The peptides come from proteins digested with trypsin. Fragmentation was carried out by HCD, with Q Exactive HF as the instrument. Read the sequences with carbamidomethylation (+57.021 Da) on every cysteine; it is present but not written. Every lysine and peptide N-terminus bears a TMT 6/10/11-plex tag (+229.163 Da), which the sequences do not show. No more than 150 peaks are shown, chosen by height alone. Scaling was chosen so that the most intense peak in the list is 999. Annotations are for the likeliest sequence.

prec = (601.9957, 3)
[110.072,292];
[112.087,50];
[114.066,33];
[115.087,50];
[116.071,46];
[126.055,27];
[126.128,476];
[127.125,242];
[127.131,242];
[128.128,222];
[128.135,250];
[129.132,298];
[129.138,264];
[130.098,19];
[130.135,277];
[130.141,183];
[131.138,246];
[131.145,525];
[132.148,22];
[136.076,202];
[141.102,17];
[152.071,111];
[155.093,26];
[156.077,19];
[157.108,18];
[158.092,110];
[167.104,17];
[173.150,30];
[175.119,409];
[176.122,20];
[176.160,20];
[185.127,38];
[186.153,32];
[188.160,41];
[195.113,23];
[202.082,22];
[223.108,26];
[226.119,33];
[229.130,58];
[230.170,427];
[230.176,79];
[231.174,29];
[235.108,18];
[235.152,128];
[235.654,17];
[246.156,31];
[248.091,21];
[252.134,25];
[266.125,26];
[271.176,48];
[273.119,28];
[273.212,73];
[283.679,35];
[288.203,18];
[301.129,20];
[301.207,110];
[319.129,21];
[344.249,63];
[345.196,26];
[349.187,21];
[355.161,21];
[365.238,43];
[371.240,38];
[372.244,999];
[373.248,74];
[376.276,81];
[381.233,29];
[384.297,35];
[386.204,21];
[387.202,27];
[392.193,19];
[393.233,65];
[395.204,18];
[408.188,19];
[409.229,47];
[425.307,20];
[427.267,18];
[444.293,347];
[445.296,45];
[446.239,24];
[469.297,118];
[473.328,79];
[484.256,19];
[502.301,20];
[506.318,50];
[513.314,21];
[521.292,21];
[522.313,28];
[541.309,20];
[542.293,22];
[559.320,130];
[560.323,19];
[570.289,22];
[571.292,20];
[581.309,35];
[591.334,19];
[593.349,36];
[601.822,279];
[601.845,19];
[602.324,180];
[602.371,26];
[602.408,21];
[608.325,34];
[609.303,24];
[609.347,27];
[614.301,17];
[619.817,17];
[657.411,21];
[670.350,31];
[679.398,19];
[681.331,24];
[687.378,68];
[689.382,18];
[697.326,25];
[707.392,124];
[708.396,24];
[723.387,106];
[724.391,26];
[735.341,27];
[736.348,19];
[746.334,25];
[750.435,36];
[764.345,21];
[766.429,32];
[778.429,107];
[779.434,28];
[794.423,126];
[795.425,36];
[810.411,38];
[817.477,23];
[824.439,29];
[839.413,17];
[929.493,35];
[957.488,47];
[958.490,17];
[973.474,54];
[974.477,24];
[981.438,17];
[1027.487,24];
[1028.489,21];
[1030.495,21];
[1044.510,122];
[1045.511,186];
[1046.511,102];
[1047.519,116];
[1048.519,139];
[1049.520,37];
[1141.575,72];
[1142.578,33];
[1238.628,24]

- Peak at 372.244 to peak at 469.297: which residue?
  With a residue mass of 97.053, proline (P) matches the gap of 97.053.

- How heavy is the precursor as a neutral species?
  1802.965 Da, i.e. (m/z − 1.00728) × 3.

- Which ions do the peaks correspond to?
  110.072 -> immonium H | 112.087 -> immonium R-NH3 | 126.128 -> tag reporter | 127.125 -> tag reporter | 127.131 -> tag reporter | 128.128 -> tag reporter | 128.135 -> tag reporter | 129.132 -> tag reporter | 129.138 -> tag reporter | 130.135 -> tag reporter | 130.141 -> tag reporter | 131.138 -> tag reporter | 131.145 -> tag reporter | 132.148 -> tag reporter 13C | 136.076 -> immonium Y | 157.108 -> y1-H2O+ | 158.092 -> y1-NH3+ | 175.119 -> y1+ | 176.122 -> y1+ 13C | 195.113 -> internal PP | 230.170 -> cleaved tag | 231.174 -> cleaved tag 13C | 252.134 -> internal PPG | 266.125 -> internal HQ | 271.176 -> y2-NH3+ | 273.212 -> a1+ | 288.203 -> y2+ | 301.129 -> internal YH | 301.207 -> b1+ | 344.249 -> a2+ | 349.187 -> internal PPPG | 372.244 -> b2+ | 373.248 -> b2+ 13C | 427.267 -> y4-NH3+ | 444.293 -> y4+ | 445.296 -> y4+ 13C | 446.239 -> internal PPPPG | 469.297 -> b3+ | 542.293 -> y5-NH3+ | 559.320 -> y5+ | 560.323 -> y5+ 13C | 609.303 -> internal PPPPGY | 619.817 -> y11++ | 670.350 -> y6-NH3+ | 687.378 -> y6+ | 817.477 -> b7+ | 824.439 -> y7+ | 1027.487 -> y9-NH3+ | 1028.489 -> y9-NH3+ 13C | 1141.575 -> y10+ | 1142.578 -> y10+ 13C | 1238.628 -> y11+

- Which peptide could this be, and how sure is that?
  AAPPPPGYHQN(deam)GVIR (0.99)

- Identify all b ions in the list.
  b1, b2, b3 and b7.

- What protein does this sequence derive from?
  Unconventional myosin-Ie (MYO1E, Q12965), residues 954 to 968.

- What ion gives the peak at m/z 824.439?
  m/z 824.439 represents y7+, namely the last 7 residues (HQNGVIR), charge 1+.

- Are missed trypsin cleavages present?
  Missed sites: 0.